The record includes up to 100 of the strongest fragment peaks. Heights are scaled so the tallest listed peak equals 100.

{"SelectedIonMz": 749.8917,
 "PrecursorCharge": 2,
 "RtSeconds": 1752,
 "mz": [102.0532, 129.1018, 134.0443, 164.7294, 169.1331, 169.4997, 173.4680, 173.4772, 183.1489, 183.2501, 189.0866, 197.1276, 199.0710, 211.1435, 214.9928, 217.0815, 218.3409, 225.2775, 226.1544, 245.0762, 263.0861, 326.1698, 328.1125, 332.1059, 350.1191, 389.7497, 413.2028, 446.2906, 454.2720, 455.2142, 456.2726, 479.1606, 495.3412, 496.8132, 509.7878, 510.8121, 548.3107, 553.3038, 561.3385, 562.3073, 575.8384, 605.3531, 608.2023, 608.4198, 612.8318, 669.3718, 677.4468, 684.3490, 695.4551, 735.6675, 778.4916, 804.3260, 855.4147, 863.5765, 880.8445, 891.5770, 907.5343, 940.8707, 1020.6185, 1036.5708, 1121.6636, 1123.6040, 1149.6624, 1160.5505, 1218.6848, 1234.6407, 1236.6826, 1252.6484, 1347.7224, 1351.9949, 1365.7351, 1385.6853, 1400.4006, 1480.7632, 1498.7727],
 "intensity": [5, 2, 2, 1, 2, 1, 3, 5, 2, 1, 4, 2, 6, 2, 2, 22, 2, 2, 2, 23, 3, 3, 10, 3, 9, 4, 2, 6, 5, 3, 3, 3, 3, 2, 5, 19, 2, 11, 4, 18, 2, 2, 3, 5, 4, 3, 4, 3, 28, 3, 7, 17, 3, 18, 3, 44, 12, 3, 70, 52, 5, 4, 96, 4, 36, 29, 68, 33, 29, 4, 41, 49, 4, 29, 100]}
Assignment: IPKRISPVEESED (confident, 99%)
Chemical formula: C64H107N17O24 | Calculated mass: 1497.7675 Da | Precursor error: +0.9 ppm | Matched intensity: 73% | Bond coverage: 11 of 12 | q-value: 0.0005 | Source protein: Syndecan-4 (SDC4, P31431) | Neutral mass: 1497.769 Da
Fragment matches: 134.0443 (y1 +D), 263.0861 (y2 +E), 350.1191 (y3 +S), 479.1606 (y4 +E), 608.2023 (y5 +E), 804.3260 (y7 +PV), 1160.5505 (y10 +RIS), 1385.6853 (y12 +PK), 211.1435 (b2 +IP), 495.3412 (b4 +KR), 608.4198 (b5 +I), 695.4551 (b6 +S), 891.5770 (b8 +PV), 446.2906 (b8++), 1020.6185 (b9 +E), 510.8121 (b9++), 1149.6624 (b10 +E), 1236.6826 (b11 +S), 1365.7351 (b12 +E), 245.0762 (y2-H2O), 332.1059 (y3-H2O), 684.3490 (y12-H2O++), 677.4468 (b6-H2O), 1218.6848 (b11-H2O), 1347.7224 (b12-H2O), 183.1489 (a2), 863.5765 (a8), 1121.6636 (a10), 1498.7727 (prec), 169.1331 (internal PV-CO), 189.0866 (internal ES-CO), 197.1276 (internal PV), 199.0710 (internal ES-H2O), 217.0815 (internal ES), 226.1544 (internal PK), 326.1698 (internal PVE), 413.2028 (internal SPVE), 455.2142 (internal PVEE), 102.0532 (immonium E)

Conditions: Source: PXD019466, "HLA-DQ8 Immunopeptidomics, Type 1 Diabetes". Organism of origin: Homo sapiens. Conditions of this sample: material: B lymphoblastoid cells (EBV-transformed), HLA-DQ8 immunopurified peptides; extract: anti-HLA-DQ immunoaffinity, acid elution. There was no protease digestion in this experiment. Acquisition was done on Orbitrap Fusion.